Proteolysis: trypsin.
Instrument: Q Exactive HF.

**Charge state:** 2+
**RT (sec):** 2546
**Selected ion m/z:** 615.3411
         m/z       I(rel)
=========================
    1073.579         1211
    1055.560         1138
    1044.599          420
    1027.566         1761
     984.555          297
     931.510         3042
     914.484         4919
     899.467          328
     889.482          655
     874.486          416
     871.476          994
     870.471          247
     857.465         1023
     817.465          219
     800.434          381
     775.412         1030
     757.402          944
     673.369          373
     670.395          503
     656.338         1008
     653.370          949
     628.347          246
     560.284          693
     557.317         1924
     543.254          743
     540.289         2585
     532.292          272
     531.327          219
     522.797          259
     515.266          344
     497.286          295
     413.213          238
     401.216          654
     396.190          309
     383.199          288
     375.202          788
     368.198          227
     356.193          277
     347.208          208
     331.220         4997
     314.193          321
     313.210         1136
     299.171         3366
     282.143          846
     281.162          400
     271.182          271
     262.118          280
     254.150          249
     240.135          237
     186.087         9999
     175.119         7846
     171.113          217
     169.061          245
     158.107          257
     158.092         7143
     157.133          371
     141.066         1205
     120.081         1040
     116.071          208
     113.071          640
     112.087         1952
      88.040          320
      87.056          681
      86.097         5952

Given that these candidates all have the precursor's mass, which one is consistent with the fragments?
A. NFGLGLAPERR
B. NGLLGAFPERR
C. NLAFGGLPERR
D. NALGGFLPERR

Candidate D.

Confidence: very strong, 99%
Peak labels: [(175.119, "y1"), (331.220, "y2"), (557.317, "y4"), (670.395, "y5"), (817.465, "y6"), (874.486, "y7"), (931.510, "y8"), (1044.599, "y9"), (522.797, "y9++"), (186.087, "b2"), (299.171, "b3"), (356.193, "b4"), (413.213, "b5"), (560.284, "b6"), (673.369, "b7"), (899.467, "b9"), (1055.560, "b10"), (313.210, "y2-H2O"), (314.193, "y2-NH3"), (540.289, "y4-NH3"), (653.370, "y5-NH3"), (800.434, "y6-NH3"), (857.465, "y7-NH3"), (914.484, "y8-NH3"), (1027.566, "y9-NH3"), (169.061, "b2-NH3"), (281.162, "b3-H2O"), (282.143, "b3-NH3"), (396.190, "b5-NH3"), (543.254, "b6-NH3"), (656.338, "b7-NH3"), (87.056, "a1"), (158.092, "a2"), (271.182, "a3"), (171.113, "internal LG"), (262.118, "internal GGF"), (375.202, "internal LGGF"), (86.097, "immonium L/I"), (112.087, "immonium R-NH3"), (120.081, "immonium F")]